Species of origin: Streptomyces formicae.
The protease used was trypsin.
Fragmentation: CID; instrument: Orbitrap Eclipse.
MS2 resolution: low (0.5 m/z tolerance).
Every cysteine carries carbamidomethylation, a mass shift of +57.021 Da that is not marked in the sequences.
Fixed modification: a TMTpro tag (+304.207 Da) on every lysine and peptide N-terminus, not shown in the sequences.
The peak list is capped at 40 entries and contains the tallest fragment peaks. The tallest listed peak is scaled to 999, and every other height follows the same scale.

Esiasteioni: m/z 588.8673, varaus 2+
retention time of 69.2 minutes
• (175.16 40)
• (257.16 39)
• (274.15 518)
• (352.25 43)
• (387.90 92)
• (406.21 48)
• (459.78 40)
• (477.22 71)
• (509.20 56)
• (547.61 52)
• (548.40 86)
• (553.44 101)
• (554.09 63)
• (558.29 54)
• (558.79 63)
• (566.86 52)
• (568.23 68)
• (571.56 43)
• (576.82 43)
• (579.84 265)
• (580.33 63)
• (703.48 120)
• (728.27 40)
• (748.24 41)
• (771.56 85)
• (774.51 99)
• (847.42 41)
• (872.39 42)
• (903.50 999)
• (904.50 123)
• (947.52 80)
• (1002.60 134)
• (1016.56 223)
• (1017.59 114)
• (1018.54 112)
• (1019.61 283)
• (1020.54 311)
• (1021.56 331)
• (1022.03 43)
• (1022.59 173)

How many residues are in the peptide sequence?
Number of residues: 8.

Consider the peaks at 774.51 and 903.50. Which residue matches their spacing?
With a residue mass of 129.04, glutamate (E) matches the gap of 128.99.

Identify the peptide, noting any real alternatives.
- TALLAEVR (98%)

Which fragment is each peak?
175.16 → y1+
257.16 → y2-NH3+
274.15 → y2+
406.21 → b1+
477.22 → b2+
579.84 → precursor-H2O++
703.48 → b4+
771.56 → y7+
774.51 → b5+
903.50 → b6+
904.50 → b6+ isotope
1002.60 → b7+

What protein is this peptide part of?
Cys-tRNA(Pro) deacylase YbaK (KY5_7030, A0A291QKF2), residues 53 to 60.

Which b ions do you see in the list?
b1, b2, b4, b5, b6 and b7.

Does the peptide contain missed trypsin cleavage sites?
No, none.

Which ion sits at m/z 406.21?
The ion at m/z 406.21 is b1+, corresponding to the first residue (T), charge 1+.